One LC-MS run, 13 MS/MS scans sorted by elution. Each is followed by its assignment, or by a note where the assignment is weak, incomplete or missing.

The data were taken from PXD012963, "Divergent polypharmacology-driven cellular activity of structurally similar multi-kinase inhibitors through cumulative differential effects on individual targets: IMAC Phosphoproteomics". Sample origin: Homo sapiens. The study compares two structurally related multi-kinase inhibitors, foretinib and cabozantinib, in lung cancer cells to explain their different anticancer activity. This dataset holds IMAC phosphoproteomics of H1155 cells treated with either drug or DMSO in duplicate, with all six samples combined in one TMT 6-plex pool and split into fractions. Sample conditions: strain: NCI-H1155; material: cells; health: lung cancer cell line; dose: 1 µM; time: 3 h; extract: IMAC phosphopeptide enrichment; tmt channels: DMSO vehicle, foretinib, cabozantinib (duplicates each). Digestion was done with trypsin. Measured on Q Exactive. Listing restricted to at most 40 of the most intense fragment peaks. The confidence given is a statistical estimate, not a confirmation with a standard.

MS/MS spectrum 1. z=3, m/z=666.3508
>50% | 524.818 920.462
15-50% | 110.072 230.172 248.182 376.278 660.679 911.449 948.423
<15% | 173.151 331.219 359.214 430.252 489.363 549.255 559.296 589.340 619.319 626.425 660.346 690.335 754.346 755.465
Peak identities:
* 376.278 = y1
* 489.363 = y2
* 626.425 = y3
* 755.465 = y4
* 524.818 = y6^2+
* 589.340 = y7^2+
* 359.214 = b1
* 430.252 = b2
* 559.296 = b3
* 690.335 = b4
* 948.423 = b6
* 754.346 = b10^2+
* 331.219 = a1
* 660.346 = precursor-NH3^3+
* 110.072 = Imm-H
* 230.172 = tag ion
* 660.679 = precursor-NH3^3+ M+1
Leading candidate: [TMT6plex]-EAEMEEHREHIK[TMT6plex] isolated at M+1
Assignment confidence: confident, 99%
Close rivals: none

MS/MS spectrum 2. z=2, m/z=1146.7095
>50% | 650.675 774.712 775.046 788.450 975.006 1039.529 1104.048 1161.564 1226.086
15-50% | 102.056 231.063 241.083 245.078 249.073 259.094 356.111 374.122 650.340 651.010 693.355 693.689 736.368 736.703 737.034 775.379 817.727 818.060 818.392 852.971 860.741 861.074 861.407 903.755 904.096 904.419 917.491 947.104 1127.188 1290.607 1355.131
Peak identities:
* 788.450 = b6
Leading candidate: [TMT6plex]-MSVAGLK[TMT6plex]K[TMT6plex]Q[Deamidated]FHK[TMT6plex] isolated at M+1
Assignment confidence: doubtful, 30%
Close rivals: [TMT6plex]-MSVAGLK[TMT6plex]K[TMT6plex]QFHK[TMT6plex] isolated at M+2 (doubtful, 20%)

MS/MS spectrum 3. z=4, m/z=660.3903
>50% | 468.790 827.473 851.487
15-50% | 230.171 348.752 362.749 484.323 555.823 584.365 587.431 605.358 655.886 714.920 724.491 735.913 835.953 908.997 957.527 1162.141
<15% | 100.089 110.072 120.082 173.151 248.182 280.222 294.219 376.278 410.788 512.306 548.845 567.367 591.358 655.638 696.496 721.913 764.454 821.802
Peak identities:
* 376.278 = y1
* 410.788 = y3^2+
* 484.323 = y4^2+
* 548.845 = y5^2+
* 584.365 = y6^2+
* 714.920 = y8^2+
* 764.454 = y9^2+
* 851.487 = y11^2+
* 908.997 = y12^2+
* 957.527 = y13^2+
* 587.431 = b1
* 294.219 = b1^2+
* 724.491 = b2
* 362.749 = b2^2+
* 468.790 = b4^2+
* 512.306 = b5^2+
* 555.823 = b6^2+
* 605.358 = b7^2+
* 735.913 = b9^2+
* 835.953 = b11^2+
* 696.496 = a2
* 655.638 = precursor-H2O^4+
* 655.886 = precursor-NH3^4+
* 110.072 = Imm-H
* 120.082 = Imm-F
* 230.171 = tag ion
Leading candidate: [TMT6plex]-K[TMT6plex]HPDSSVNFAEFSK[TMT6plex]K[TMT6plex] isolated at M+1
Assignment confidence: confident, 99%
Close rivals: none

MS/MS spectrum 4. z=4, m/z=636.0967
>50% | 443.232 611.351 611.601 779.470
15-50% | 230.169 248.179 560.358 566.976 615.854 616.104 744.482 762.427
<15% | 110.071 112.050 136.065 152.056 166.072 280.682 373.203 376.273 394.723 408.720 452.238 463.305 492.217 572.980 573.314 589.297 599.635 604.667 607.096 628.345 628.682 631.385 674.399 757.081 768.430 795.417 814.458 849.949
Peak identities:
* 376.273 = y1
* 463.305 = y2
* 560.358 = y3
* 280.682 = y3^2+
* 744.482 = y5
* 674.399 = y8^2+
* 779.470 = y10^2+
* 589.297 = b3
* 373.203 = b4^2+
* 408.720 = b5^2+
* 492.217 = b6^2+
* 599.635 = b11^3+
* 443.232 = b6-H3PO4^2+
* 611.351 = precursor-H3PO4^4+
* 814.458 = internal PIK[TMT6plex]MD
* 230.169 = tag ion
* 611.601 = precursor-H3PO4^4+ M+1
Leading candidate: [TMT6plex]-ETERAS[Phospho]PIK[TMT6plex]MDLAPSK[TMT6plex] isolated at M+1
Assignment confidence: confident, 99%
Close rivals: none

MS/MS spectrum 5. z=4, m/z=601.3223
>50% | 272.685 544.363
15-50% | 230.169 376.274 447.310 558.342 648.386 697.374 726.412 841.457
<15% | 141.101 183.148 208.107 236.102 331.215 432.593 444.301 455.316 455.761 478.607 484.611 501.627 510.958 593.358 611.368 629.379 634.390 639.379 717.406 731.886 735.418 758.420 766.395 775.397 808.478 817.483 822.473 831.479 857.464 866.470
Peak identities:
* 376.274 = y1
* 447.310 = y2
* 544.363 = y3
* 272.685 = y3^2+
* 331.215 = b1
* 444.301 = b2
* 558.342 = b3
* 629.379 = b4
* 758.420 = b5
* 697.374 = b8^2+
* 611.368 = b4-H2O
* 841.457 = b6-H3PO4
* 648.386 = b8-H3PO4^2+
* 731.886 = b9-H2O^2+
* 775.397 = b10-H3PO4^2+
* 455.316 = internal PK[TMT6plex]
* 230.169 = tag ion
Leading candidate: [TMT6plex]-TLNAET[Phospho]PK[TMT6plex]SS[Phospho]PLPAK[TMT6plex] isolated at M+1
Assignment confidence: tentative, 60%
Close rivals: [TMT6plex]-TLNAET[Phospho]PK[TMT6plex]S[Phospho]SPLPAK[TMT6plex] isolated at M+1 (doubtful, 35%)

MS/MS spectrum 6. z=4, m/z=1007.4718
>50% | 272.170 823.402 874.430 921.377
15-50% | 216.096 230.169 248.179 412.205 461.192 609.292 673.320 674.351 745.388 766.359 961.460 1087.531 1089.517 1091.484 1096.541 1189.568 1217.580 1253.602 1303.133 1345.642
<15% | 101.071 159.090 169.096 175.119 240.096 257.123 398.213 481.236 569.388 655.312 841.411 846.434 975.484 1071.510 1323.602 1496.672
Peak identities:
* 175.119 = y1
* 272.170 = y2
* 921.377 = y8
* 461.192 = y8^2+
* 1091.484 = y10
* 674.351 = b4
* 745.388 = b5
* 874.430 = b6
* 961.460 = b7
* 1089.517 = b8
* 1217.580 = b9
* 1345.642 = b10
* 1096.541 = b15^2+
* 1189.568 = b17^2+
* 1253.602 = b18^2+
* 1303.133 = b19^2+
* 398.213 = y4-H3PO4
* 655.312 = y6-H3PO4
* 823.402 = y8-H3PO4
* 412.205 = y8-H3PO4^2+
* 1071.510 = b8-H2O
* 1087.531 = b15-H2O^2+
* 846.434 = a6
* 169.096 = internal PA
* 216.096 = internal SQ
* 257.123 = internal QQ
* 101.071 = Imm-Q
* 159.090 = Imm-W
* 230.169 = tag ion
Leading candidate: [TMT6plex]-VSEEAESQQQWDTSK[TMT6plex]GEQVSQN[Deamidated]GLPAEQGS[Phospho]PR isolated at M+1
Assignment confidence: leaning, 80%
Close rivals: [TMT6plex]-VSEEAESQQQWDTSK[TMT6plex]GEQVSQNGLPAEQGS[Phospho]PR isolated at M+2 (doubtful, 10%)

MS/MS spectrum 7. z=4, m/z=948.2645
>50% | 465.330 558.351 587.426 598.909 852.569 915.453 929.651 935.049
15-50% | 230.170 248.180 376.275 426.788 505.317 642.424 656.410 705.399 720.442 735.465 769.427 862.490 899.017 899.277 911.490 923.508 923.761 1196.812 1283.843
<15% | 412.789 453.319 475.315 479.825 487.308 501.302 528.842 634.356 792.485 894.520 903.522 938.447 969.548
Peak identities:
* 376.275 = y1
* 929.651 = y4
* 465.330 = y4^2+
* 1196.812 = y7
* 598.909 = y7^2+
* 1283.843 = y8
* 642.424 = y8^2+
* 735.465 = y9^2+
* 792.485 = y10^2+
* 935.049 = y13^2+
* 587.426 = b1
* 852.569 = b4
* 426.788 = b4^2+
* 475.315 = b5^2+
* 705.399 = b9^2+
* 769.427 = b10^2+
* 558.351 = b7-H3PO4^2+
* 656.410 = b9-H3PO4^2+
* 720.442 = b10-H3PO4^2+
* 911.490 = b13-H3PO4^2+
* 230.170 = tag ion
Leading candidate: [TMT6plex]-K[TMT6plex]PPAPPS[Phospho]PVQSQS[Phospho]PSTNWSPAVPVK[TMT6plex]K[TMT6plex] isolated at M+2
Assignment confidence: fairly confident, 95%
Close rivals: none

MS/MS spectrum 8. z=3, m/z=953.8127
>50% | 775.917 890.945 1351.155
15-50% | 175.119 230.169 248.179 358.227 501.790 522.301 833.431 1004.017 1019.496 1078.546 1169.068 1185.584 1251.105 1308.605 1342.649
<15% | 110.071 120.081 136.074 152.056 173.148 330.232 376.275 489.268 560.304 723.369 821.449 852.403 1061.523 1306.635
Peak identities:
* 175.119 = y1
* 522.301 = y4
* 821.449 = y7
* 1078.546 = y9
* 775.917 = y11^2+
* 1004.017 = y15^2+
* 1185.584 = y18^2+
* 1251.105 = y19^2+
* 358.227 = b1
* 489.268 = b2
* 560.304 = b3
* 723.369 = b4
* 852.403 = b5
* 1308.605 = b9
* 833.431 = b10^2+
* 890.945 = b11^2+
* 1019.496 = b13^2+
* 1169.068 = b16^2+
* 1342.649 = b19^2+
* 1061.523 = b7-H2O
* 330.232 = a1
* 136.074 = Imm-Y
* 230.169 = tag ion
Leading candidate: [TMT6plex]-QMAYENLNDK[TMT6plex]DQELGEYLAR isolated at M+1
Assignment confidence: confident, 99%
Close rivals: none

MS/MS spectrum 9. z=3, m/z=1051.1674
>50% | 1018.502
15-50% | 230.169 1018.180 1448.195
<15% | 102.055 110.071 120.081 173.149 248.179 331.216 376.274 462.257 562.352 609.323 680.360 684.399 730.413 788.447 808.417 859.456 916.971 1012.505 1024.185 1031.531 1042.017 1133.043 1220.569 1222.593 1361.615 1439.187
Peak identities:
* 376.274 = y1
* 562.352 = y2
* 788.447 = y4
* 1031.531 = y6
* 730.413 = y8^2+
* 859.456 = y10^2+
* 916.971 = y11^2+
* 331.216 = b1
* 462.257 = b2
* 609.323 = b3
* 680.360 = b4
* 808.417 = b5
* 1222.593 = y17-H3PO4^2+
* 1220.569 = b9-H3PO4
* 1133.043 = b16-H3PO4^2+
* 1018.180 = precursor-H3PO4^3+
* 102.055 = Imm-E
* 120.081 = Imm-F
* 230.169 = tag ion
Leading candidate: [TMT6plex]-TMFAQVES[Phospho]DDEEAK[TMT6plex]NEPEWK[TMT6plex] isolated at M+1
Assignment confidence: confident, 99%
Close rivals: none

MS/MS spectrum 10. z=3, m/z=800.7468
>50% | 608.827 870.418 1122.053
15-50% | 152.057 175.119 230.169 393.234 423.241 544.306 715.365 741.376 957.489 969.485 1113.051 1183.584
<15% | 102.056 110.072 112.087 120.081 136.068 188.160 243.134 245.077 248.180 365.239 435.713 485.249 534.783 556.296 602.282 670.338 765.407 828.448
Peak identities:
* 175.119 = y1
* 423.241 = y6^2+
* 544.306 = y8^2+
* 608.827 = y9^2+
* 765.407 = y12^2+
* 393.234 = b1
* 556.296 = b2
* 670.338 = b4
* 741.376 = b5
* 870.418 = b6
* 969.485 = b7
* 1183.584 = b9
* 1113.051 = b17^2+
* 602.282 = y4-NH3
* 715.365 = y5-NH3
* 828.448 = y6-NH3
* 957.489 = y7-NH3
* 365.239 = a1
* 243.134 = internal EI
* 245.077 = internal DE
* 102.056 = Imm-E
* 112.087 = Imm-R-NH3
* 230.169 = tag ion
Leading candidate: [TMT6plex]-YYGGAEVVDEIELLC[Carbamidomethyl]QRR isolated at M+1
Assignment confidence: confident, 99%
Close rivals: none

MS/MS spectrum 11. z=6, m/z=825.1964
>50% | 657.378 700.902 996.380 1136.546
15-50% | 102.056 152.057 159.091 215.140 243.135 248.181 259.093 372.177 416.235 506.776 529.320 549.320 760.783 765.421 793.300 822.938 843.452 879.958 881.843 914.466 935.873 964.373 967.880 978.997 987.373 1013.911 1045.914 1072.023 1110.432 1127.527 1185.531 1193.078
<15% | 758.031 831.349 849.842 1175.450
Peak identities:
* 760.783 = y11^2+
* 881.843 = y13^2+
* 996.380 = y16^2+
* 1045.914 = y17^2+
* 1110.432 = y18^2+
* 416.235 = b2
* 529.320 = b3
* 657.378 = b4
* 843.452 = b5
* 700.902 = b8^2+
* 765.421 = b9^2+
* 822.938 = b10^2+
* 879.958 = b11^2+
* 1185.531 = b16^2+
* 849.842 = y13-CH4SO^2+
* 987.373 = y16-H2O^2+
* 1013.911 = y17-CH4SO^2+
* 914.466 = b12-H3PO4^2+
* 978.997 = b13-H3PO4^2+
* 1072.023 = b15-H3PO4^2+
* 1136.546 = b16-H3PO4^2+
* 1193.078 = b17-H3PO4^2+
* 215.140 = internal EI-CO
* 243.135 = internal EI
* 259.093 = internal EE
* 372.177 = internal EEI
* 102.056 = Imm-E
* 159.091 = Imm-W
Leading candidate: [TMT6plex]-EGIQWEAK[TMT6plex]EDNS[Phospho]EGEEILEEVGGDLEEEDDHHM[Oxidation]EFC[Carbamidomethyl]R isolated at M+2
Assignment confidence: confident, 98%
Close rivals: none

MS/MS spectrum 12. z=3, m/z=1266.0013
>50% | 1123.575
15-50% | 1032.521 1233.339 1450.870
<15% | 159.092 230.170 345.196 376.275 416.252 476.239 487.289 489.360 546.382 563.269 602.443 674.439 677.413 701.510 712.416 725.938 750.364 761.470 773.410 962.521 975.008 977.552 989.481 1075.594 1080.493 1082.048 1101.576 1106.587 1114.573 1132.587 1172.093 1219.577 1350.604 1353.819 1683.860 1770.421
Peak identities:
* 376.275 = y1
* 489.360 = y2
* 602.443 = y3
* 701.510 = y4
* 1353.819 = y10
* 677.413 = y10^2+
* 1450.870 = y11
* 725.938 = y11^2+
* 345.196 = b1
* 476.239 = b2
* 563.269 = b3
* 773.410 = b5
* 989.481 = b7
* 1219.577 = b9
* 1350.604 = b10
* 975.008 = b14^2+
* 1032.521 = b15^2+
* 1082.048 = b16^2+
* 1123.575 = b17-H3PO4^2+
* 1172.093 = b18-H3PO4^2+
* 230.170 = tag ion
Leading candidate: [TMT6plex]-DMSPLSETEMALGK[TMT6plex]DVT[Phospho]PPPETEVVLIK[TMT6plex] isolated at M+2
Assignment confidence: confident, 99%
Close rivals: none

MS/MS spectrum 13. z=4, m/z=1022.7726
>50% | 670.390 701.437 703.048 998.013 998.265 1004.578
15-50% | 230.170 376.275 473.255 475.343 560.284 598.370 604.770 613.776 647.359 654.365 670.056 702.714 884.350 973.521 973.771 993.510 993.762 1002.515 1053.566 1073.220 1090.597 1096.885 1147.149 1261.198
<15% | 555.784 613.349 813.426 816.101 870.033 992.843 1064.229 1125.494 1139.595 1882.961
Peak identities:
* 376.275 = y1
* 475.343 = y2
* 701.437 = y4
* 647.359 = y9^2+
* 1053.566 = y15^2+
* 702.714 = y15^3+
* 1139.595 = y17^2+
* 884.350 = b6
* 1125.494 = b8
* 598.370 = y9-H3PO4^2+
* 870.033 = y12-H3PO4^2+
* 1004.578 = y15-H3PO4^2+
* 1090.597 = y17-H3PO4^2+
* 1147.149 = y18-H3PO4^2+
* 1261.198 = y20-H3PO4^2+
* 473.255 = b3-H2O
* 560.284 = b4-H3PO4
* 1882.961 = b16-H3PO4
* 813.426 = internal PGDK[TMT6plex]AD
* 230.170 = tag ion
* 703.048 = y15^3+ M+1
Leading candidate: [TMT6plex]-SSSS[Phospho]PELQTLQDILGDPGDK[TMT6plex]ADVGRLS[Phospho]PEVK[TMT6plex] isolated at M+2
Assignment confidence: tentative, 45%
Close rivals: [TMT6plex]-SSS[Phospho]SPELQTLQDILGDPGDK[TMT6plex]ADVGRLS[Phospho]PEVK[TMT6plex] isolated at M+2 (doubtful, 20%); [TMT6plex]-SS[Phospho]SSPELQTLQDILGDPGDK[TMT6plex]ADVGRLS[Phospho]PEVK[TMT6plex] isolated at M+2 (doubtful, 10%); [TMT6plex]-S[Phospho]SSSPELQTLQDILGDPGDK[TMT6plex]ADVGRLS[Phospho]PEVK[TMT6plex] isolated at M+2 (doubtful, 10%)